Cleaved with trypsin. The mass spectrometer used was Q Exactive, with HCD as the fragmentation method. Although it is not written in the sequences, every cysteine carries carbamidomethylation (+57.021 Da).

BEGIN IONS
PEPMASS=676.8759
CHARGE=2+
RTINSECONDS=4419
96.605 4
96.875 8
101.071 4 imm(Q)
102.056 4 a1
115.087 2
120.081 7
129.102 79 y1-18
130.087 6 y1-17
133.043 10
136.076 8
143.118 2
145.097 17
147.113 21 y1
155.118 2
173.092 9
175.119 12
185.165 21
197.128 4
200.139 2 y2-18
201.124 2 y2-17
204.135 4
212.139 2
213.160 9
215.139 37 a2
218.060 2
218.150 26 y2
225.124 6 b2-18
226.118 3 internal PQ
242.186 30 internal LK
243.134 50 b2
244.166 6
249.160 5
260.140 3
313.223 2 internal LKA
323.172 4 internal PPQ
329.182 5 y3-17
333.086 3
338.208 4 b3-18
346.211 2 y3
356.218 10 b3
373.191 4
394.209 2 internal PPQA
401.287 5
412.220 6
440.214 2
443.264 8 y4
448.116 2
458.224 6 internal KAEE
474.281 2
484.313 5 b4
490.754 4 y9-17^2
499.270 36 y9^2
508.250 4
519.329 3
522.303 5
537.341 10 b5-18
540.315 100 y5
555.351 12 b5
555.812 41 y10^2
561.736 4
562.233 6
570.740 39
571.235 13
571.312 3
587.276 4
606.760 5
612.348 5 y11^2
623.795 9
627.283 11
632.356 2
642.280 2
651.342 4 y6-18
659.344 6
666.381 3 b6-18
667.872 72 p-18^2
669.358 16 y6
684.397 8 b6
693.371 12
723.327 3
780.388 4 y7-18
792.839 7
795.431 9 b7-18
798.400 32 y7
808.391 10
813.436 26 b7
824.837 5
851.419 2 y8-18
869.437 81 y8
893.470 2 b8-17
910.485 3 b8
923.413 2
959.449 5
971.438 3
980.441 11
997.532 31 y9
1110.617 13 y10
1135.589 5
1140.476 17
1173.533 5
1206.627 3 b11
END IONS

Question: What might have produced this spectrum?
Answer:
  EILKAEEPPQAK [0.99]

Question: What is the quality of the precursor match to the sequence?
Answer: The m/z should be 676.8746 in theory, so the error is +1.9 ppm.

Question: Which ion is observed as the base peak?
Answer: m/z 540.315 is identified as y5, representing the last 5 residues (PPQAK), charge 1+.